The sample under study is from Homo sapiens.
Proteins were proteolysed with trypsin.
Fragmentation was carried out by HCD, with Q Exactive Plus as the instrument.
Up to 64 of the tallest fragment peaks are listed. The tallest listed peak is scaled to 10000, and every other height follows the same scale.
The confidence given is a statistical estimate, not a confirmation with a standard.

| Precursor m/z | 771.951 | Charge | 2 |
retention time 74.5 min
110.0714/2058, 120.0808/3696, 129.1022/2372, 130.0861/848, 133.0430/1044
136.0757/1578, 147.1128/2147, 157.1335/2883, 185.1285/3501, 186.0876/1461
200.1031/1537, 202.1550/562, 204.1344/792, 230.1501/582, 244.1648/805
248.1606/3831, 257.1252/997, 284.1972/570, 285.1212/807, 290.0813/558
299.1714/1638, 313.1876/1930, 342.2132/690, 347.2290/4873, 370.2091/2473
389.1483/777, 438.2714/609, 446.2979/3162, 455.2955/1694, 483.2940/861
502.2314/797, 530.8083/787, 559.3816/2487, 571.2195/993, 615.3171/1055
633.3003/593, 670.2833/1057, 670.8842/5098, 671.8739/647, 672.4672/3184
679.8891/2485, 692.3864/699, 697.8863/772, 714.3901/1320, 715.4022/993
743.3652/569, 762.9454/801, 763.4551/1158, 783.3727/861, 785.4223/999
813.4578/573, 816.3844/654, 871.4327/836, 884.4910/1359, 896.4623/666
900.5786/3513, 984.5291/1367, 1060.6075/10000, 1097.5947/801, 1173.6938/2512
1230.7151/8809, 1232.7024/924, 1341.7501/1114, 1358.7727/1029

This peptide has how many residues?
Number of residues: 14.

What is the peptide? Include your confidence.
LAQGLC[+57.0215]EVLLVVTK
Chance of being right: 99%

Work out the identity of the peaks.
129.1022 (y1-H2O); 130.0861 (y1-NH3); 133.0430 (immonium C(cam)); 147.1128 (y1); 157.1335 (a2); 185.1285 (b2); 186.0876 (internal-QG); 200.1031 (internal-AQ); 230.1501 (y2-H2O); 248.1606 (y2); 257.1252 (internal-AQG); 290.0813 (internal-C[+57.0215]E); 299.1714 (internal-QGL); 313.1876 (b3); 342.2132 (a4); 347.2290 (y3); 370.2091 (b4); 389.1483 (internal-C[+57.0215]EV); 446.2979 (y4); 455.2955 (a5); 483.2940 (b5); 502.2314 (internal-LC[+57.0215]EV); 530.8083 (y9++); 559.3816 (y5); 670.8842 (y12-H2O++); 672.4672 (y6); 679.8891 (y12++); 715.4022 (y13++); 762.9454 (precursor-H2O++); 871.4327 (b8); 900.5786 (y8); 1060.6075 (y9); 1097.5947 (b10); 1173.6938 (y10); 1230.7151 (y11); 1341.7501 (y12-NH3); 1358.7727 (y12)

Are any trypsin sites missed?
Missed cleavages: none.

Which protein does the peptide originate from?
Josephin-2 (JOSD2, Q8TAC2), residues 163 to 176.

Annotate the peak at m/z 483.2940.
The peak at m/z 483.2940 is assigned to b5, which represents the first 5 residues (LAQGL), charge 1+.